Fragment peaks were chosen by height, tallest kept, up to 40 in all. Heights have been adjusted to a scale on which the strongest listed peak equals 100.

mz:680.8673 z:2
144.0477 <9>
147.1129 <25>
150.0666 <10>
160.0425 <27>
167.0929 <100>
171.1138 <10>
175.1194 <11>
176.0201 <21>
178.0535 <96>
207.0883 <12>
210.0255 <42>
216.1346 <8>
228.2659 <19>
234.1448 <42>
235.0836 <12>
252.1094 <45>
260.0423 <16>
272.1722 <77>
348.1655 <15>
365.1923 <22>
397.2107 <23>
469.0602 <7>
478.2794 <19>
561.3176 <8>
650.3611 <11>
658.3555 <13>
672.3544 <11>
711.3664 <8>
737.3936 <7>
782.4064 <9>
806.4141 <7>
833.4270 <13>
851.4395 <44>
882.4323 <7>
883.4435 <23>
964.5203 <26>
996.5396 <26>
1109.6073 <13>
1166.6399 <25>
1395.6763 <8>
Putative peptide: H(+57.02)GILTASNLYSK
Posterior probability: 0.50
Other contenders: (+57.02)-HGILTASNLYSK 0.40
Localization is not certain.
From protein: Transferrin (DBV15_00836, A0A4S2KKH7)
Precursor neutral mass: 1359.720 Da
Fragment assignments for the leading candidate: 147.1129 = y1, 234.1448 = y2, 397.2107 = y3, 711.3664 = y6, 782.4064 = y7, 883.4435 = y8, 996.5396 = y9, 1109.6073 = y10, 1166.6399 = y11, 252.1094 = b2, 365.1923 = b3, 478.2794 = b4, 650.3611 = b6, 737.3936 = b7, 851.4395 = b8, 964.5203 = b9, 216.1346 = y2-H2O, 561.3176 = b5-H2O, 833.4270 = b8-H2O, 167.0929 = a1, 672.3544 = parent-NH3(2+), 171.1138 = int. GI

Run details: This sample is of Temnothorax nylanderi origin. Enzymatic digestion was performed using trypsin. MS2 spectra: HCD, acquired on Q Exactive HF.